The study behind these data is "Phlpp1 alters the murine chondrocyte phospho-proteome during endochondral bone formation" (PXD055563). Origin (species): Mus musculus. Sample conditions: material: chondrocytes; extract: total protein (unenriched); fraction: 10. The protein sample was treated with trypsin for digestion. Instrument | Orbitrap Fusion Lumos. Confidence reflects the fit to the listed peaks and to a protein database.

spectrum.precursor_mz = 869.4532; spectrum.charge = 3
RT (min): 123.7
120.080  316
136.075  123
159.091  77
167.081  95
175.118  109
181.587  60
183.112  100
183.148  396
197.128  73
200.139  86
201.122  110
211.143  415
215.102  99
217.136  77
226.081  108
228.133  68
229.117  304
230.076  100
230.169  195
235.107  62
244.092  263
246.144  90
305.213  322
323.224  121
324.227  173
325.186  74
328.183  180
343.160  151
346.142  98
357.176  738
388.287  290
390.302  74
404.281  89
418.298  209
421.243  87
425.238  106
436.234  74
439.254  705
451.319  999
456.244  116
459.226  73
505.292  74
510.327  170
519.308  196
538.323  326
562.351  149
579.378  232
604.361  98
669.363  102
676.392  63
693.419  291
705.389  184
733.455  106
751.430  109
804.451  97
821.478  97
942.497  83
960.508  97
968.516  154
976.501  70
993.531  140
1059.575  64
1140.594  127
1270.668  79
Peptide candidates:
- IDQVPIIDVMINDFGDQNQK[TMTpro] | 90%
Mods: a TMTpro tag on K20; Molecular formula: C108[13C]7H185N27[15N]2O37S; Theoretical neutral mass: 2605.3382 Da; Precursor mass error: -0.2 ppm; Bonds covered: 9 of 19; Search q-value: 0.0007; Source protein: Collagen alpha-1(XI) chain (Col11a1, Q61245); Position in protein: 1773-1792; Protein's organism: Mus musculus; Observed mass: 2605.338 Da; Order taken from the database: I1-D2, P5-D13, G15-D16
Fragment assignments:
120.080  316 = immonium F
136.075  123 = unassigned
159.091  77 = unassigned
167.081  95 = unassigned
175.118  109 = unassigned
181.587  60 = unassigned
183.112  100 = unassigned
183.148  396 = unassigned
197.128  73 = unassigned
200.139  86 = unassigned
201.122  110 = a2
211.143  415 = unassigned
215.102  99 = unassigned
217.136  77 = unassigned
226.081  108 = unassigned
228.133  68 = unassigned
229.117  304 = b2
230.076  100 = unassigned
230.169  195 = unassigned
235.107  62 = unassigned
244.092  263 = unassigned
246.144  90 = unassigned
305.213  322 = tag ion
323.224  121 = unassigned
324.227  173 = int(PII)
325.186  74 = int(QVP)
328.183  180 = unassigned
343.160  151 = int(DQV)
346.142  98 = int(DVM)
357.176  738 = b3
388.287  290 = unassigned
390.302  74 = unassigned
404.281  89 = unassigned
418.298  209 = unassigned
421.243  87 = unassigned
425.238  106 = unassigned
436.234  74 = unassigned
439.254  705 = int(PIID)
451.319  999 = y1
456.244  116 = b4
459.226  73 = int(IDVM)
505.292  74 = unassigned
510.327  170 = unassigned
519.308  196 = unassigned
538.323  326 = int(PIIDV)
562.351  149 = y2-NH3
579.378  232 = y2
604.361  98 = unassigned
669.363  102 = int(PIIDVM)
676.392  63 = y3-NH3
693.419  291 = y3
705.389  184 = unassigned
733.455  106 = unassigned
751.430  109 = unassigned
804.451  97 = y4-NH3
821.478  97 = y4
942.497  83 = unassigned
960.508  97 = unassigned
968.516  154 = unassigned
976.501  70 = y6-NH3
993.531  140 = y6
1059.575  64 = unassigned
1140.594  127 = y7
1270.668  79 = unassigned